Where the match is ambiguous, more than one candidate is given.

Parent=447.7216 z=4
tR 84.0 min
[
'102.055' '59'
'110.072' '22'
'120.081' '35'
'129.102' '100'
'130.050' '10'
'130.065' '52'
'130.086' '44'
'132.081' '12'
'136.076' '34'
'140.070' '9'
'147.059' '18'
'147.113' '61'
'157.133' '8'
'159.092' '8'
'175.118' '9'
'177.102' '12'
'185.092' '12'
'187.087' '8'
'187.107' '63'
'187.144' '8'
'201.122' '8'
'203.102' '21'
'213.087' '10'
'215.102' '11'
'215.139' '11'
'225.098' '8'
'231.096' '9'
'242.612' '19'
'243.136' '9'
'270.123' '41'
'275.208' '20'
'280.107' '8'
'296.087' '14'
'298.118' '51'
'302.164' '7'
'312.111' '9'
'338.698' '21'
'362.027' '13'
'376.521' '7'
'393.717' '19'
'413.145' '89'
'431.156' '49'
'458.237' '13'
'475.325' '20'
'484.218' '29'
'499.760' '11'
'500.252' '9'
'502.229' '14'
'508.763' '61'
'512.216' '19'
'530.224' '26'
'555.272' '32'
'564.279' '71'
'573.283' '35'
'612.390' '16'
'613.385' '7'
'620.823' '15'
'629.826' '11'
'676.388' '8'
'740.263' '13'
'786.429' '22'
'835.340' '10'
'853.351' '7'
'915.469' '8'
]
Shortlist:
  EWDVLETEC[Propionamide]HSLKK: 75%
Measured neutral mass: 1786.857 Da
Fragment ions: y1-H2O 129.102 | b3-H2O 413.145 | y9-H2O^2+ 564.279 | DV-CO internal 187.107 | y1 147.113 | y8^2+ 508.763 | a1 102.055 | b2-H2O 298.118 | b3 431.156 | y1-NH3 130.086 | y9^2+ 573.283 | b4 530.224 | y6 786.429 | H immonium 110.072 | ET-CO internal 203.102 | y4 475.325 | y2 275.208 | y6^2+ 393.717 | b4-H2O 512.216 | y10-H2O^2+ 620.823 | a4 502.229 | y7^2+ 458.237 | LE-CO internal 215.139 | DV internal 215.102 | y8-H2O^2+ 499.760 | y10^2+ 629.826 | ET-H2O internal 213.087 | ET internal 231.096 | LE internal 243.136 | y8-NH3^2+ 500.252 | C[Propionamide]H internal 312.111 | HS internal 225.098 | W immonium 159.092 | SL internal 201.122 | y7 915.469

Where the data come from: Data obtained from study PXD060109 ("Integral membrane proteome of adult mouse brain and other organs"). The material is from Mus musculus. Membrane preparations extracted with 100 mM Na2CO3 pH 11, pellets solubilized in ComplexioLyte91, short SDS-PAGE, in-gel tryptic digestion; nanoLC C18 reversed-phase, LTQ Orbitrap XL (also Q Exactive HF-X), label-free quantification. Recorded for this sample: genotype: wild type; material: bladder; extract: integral membrane fraction (carbonate-extracted); time: adult. Digested with trypsin.